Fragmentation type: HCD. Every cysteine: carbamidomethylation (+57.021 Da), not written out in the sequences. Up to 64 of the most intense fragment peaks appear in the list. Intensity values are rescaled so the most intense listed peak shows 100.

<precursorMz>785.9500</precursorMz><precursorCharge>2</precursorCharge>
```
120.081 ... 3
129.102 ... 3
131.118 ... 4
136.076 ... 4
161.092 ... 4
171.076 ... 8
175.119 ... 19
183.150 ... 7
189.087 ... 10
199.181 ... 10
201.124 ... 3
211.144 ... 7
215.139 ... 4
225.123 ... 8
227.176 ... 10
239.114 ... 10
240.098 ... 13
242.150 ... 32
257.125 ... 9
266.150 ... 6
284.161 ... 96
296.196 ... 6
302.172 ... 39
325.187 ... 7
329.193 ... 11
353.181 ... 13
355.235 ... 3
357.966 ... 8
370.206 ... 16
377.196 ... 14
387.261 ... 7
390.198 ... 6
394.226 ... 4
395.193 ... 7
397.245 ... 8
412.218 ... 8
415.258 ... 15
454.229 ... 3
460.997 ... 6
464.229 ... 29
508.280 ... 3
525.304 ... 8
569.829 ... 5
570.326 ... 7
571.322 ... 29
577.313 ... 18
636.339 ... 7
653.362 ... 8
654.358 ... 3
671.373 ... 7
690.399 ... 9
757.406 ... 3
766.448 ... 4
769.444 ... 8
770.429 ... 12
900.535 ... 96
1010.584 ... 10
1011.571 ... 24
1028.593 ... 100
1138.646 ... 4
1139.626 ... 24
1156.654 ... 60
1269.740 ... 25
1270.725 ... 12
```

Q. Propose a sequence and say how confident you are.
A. TSILQQLPLLSAMR
Certainty: very strong, 99%
Runners-up: n/a

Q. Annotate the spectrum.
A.
* 1028.593 = y9
* 284.161 = b3-H2O
* 900.535 = y8
* 1156.654 = y10
* 302.172 = b3
* 242.150 = int. LQ
* 464.229 = y4
* 1269.740 = y11
* 1139.626 = y10-NH3
* 1011.571 = y9-NH3
* 175.119 = y1
* 577.313 = y5
* 370.206 = int. LQQ
* 415.258 = b4
* 377.196 = y3
* 770.429 = y7-NH3
* 199.181 = int. IL-CO
* 227.176 = int. IL
* 189.087 = b2
* 1010.584 = y9-H2O
* 257.125 = int. QQ
* 690.399 = y6
* 397.245 = b4-H2O
* 525.304 = b5-H2O
* 171.076 = b2-H2O
* 769.444 = y7-H2O
* 653.362 = b6-H2O
* 211.144 = int. LP
* 387.261 = a4
* 570.326 = y10-H2O 2+ M+1
* 183.150 = int. LP-CO
* 671.373 = b6
* 569.829 = y10-H2O 2+
* 161.092 = a2
* 394.226 = y7 2+
* 766.448 = b7-H2O
* 1138.646 = y10-H2O
* 355.235 = int. ILQ
* 201.124 = int. SI

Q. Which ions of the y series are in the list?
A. y1, y3, y4, y5, y6, y7, y8, y9, y10 and y11.

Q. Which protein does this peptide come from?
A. BPI fold-containing family B member 1 (BPIFB1, Q8TDL5), residues 50 to 63.